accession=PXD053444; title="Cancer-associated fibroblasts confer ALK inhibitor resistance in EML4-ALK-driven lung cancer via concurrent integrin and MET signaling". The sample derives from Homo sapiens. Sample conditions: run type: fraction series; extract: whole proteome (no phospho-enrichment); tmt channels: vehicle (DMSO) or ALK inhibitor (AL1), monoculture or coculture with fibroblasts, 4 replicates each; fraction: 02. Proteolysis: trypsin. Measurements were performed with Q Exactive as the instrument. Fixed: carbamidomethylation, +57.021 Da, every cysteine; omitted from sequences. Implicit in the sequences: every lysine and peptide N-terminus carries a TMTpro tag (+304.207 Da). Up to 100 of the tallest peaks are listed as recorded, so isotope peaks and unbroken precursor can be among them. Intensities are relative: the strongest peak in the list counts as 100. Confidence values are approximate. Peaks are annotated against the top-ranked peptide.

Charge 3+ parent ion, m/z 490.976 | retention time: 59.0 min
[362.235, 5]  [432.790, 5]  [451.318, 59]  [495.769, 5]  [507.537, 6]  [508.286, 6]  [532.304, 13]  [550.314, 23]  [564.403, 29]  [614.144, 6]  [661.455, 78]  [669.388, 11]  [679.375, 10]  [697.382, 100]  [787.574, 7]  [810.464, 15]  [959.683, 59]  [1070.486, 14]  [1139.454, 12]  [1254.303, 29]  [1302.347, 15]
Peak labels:
y1	451.32
y2	564.40
y3	661.46
b1	362.24
b3	550.31
b4	697.38
b5	810.46
b3-H2O	532.30
b4-H2O	679.38
a4	669.39
Leading candidate: GSTFLPLK [99%]
Molecular formula: C57[13C]14H117N11[15N]4O17
Calculated monoisotopic mass: 1469.9103 Da
Intensity explained: 68%
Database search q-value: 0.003
Source protein: Platelet-derived growth factor receptor beta (PDGFRB, P09619)
Residues whose order the peaks leave open: S2-T3